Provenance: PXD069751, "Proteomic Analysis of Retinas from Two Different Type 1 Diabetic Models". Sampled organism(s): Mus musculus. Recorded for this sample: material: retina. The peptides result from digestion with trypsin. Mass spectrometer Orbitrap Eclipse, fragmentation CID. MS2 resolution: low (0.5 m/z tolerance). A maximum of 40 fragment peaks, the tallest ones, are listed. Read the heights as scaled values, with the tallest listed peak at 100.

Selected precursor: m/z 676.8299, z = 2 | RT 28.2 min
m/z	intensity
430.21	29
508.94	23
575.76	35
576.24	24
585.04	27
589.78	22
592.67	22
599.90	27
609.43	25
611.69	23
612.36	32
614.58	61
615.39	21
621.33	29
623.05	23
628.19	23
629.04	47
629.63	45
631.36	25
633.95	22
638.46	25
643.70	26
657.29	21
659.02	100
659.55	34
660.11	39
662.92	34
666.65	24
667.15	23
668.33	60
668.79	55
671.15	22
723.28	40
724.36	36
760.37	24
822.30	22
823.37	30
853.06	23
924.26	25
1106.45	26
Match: VCVQTVESGAMTK
Estimated probability: 55%
Could also be: -
Fragment assignments: 723.28 -> y7 | 822.30 -> y8 | 575.76 -> y11^2 | 430.21 -> b4 | 612.36 -> b6-H2O | 668.79 -> parent-NH3^2